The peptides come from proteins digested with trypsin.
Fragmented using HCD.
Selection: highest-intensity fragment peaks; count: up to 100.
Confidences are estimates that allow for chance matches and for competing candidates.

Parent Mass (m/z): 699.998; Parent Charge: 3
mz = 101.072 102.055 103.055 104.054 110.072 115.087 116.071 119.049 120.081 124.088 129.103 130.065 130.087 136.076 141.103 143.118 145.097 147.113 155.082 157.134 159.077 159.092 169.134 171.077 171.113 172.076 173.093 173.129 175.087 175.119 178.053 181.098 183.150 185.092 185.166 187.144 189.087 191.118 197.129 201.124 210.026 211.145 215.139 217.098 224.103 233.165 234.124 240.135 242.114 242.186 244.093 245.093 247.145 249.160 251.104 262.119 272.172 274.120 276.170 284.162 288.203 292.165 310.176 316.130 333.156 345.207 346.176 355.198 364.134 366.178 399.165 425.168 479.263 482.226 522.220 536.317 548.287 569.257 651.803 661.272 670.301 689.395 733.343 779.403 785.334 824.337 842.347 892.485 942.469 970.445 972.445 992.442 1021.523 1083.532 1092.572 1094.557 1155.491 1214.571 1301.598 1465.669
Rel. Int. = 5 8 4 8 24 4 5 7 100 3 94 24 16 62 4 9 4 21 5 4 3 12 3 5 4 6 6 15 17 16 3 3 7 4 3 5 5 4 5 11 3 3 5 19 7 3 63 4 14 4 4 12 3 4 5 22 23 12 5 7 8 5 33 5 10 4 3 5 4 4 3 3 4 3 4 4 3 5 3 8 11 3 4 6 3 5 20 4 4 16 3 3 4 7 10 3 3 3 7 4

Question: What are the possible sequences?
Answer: NFATSLYSMIKGDTSGDYK (0.99)

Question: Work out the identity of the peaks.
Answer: 147.113 = y(1); 310.176 = y(2); 482.226 = y(4); 569.257 = y(5); 670.301 = y(6); 785.334 = y(7); 842.347 = y(8); 970.445 = y(9); 1083.532 = y(10); 1214.571 = y(11); 1301.598 = y(12); 262.119 = b(2); 333.156 = b(3); 129.103 = y(1)-H2O; 130.087 = y(1)-NH3; 292.165 = y(2)-H2O; 824.337 = y(8)-H2O; 245.093 = b(2)-NH3; 316.130 = b(3)-NH3; 234.124 = a(2); 145.097 = int AT-CO; 155.082 = int AT-H2O; 171.077 = int TS-H2O; 173.093 = int AT; 173.129 = int SL-CO; 189.087 = int TS; 201.124 = int SL; 242.186 = int IK; 251.104 = int YS; 104.054 = imm(M); 120.081 = imm(F); 136.076 = imm(Y)
Probable co-eluting peptide: KFVADGIFKAELNEFLTR [z=3] - 175.119 = y(1); 276.170 = b(2); 536.317 = y(4); 779.403 = y(6); 892.485 = y(7); 1092.572 = y(9)